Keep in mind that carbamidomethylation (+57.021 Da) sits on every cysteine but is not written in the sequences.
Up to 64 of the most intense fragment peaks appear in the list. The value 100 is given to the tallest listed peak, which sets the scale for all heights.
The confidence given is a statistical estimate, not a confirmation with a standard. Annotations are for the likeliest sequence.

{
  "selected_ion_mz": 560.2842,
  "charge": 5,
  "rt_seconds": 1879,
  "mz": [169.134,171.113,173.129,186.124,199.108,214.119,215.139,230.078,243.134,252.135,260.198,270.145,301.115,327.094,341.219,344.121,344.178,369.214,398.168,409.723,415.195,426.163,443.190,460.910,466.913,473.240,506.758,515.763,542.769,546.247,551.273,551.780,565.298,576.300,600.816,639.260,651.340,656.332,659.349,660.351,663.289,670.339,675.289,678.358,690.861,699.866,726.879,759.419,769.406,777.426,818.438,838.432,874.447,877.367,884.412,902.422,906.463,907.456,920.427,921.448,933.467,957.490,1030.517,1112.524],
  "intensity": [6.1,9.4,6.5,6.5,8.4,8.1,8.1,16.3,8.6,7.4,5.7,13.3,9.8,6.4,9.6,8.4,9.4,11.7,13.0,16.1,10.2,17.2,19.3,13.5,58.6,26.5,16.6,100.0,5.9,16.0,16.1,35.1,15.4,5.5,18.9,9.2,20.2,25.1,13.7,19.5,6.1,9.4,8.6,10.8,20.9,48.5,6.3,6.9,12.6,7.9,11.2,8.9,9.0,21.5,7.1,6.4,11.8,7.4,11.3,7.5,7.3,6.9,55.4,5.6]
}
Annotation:
- y7, 818.44
- y7²⁺, 409.72
- y8 +D, 933.47
- y9 +P, 1030.52
- y9²⁺, 515.76
- y9³⁺, 344.18
- y10²⁺ +V, 565.30
- y11²⁺ +A, 600.82
- y12²⁺ +T, 651.34
- y13²⁺ +P, 699.87
- y13³⁺, 466.91
- b3 +GGD, 230.08
- b4 +N, 344.12
- b5 +V, 443.19
- b11, 1112.52
- y9-H2O²⁺, 506.76
- y13-H2O²⁺, 690.86
- b4-NH3, 327.09
- b5-NH3, 426.16
- a5, 415.20
- internal-AV, 171.11
- internal-NV-CO, 186.12
- internal-TP, 199.11
- internal-NV, 214.12
- internal-PTA-H2O, 252.14
- internal-PTA, 270.15
- internal-GEN, 301.12
- internal-PTAV, 369.21
Hits:
#1 GGDNVSEEKPVVSTPTAVPDGENKKDK | high, 90%
Modified residues: none | Elemental formula: C117H193N33O46 | Explained intensity: 58% | Bonds covered: 11 of 26 | Source protein: Thioredoxin-related transmembrane protein 2 (Tmx2, G3HRH4) | Protein positions: 270-296

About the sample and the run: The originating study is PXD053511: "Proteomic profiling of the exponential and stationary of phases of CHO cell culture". This sample is of Cricetulus griseus origin. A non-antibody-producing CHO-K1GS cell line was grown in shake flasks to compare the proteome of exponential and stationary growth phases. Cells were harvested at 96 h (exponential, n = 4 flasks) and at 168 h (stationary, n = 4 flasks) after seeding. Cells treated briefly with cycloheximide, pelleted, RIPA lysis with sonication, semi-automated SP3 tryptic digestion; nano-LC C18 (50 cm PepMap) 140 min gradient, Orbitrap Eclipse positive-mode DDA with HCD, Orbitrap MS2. Conditions of this sample: strain: CHO-K1GS (non-antibody producing); material: cell pellet; medium: CD FortiCHO with 4 mM L-glutamine; treatment: cycloheximide before harvest; dose: 100 µg/ml for 5 min; time: 96 h (exponential phase). The protease used was trypsin. Spectra from Orbitrap Eclipse, fragmentation method HCD.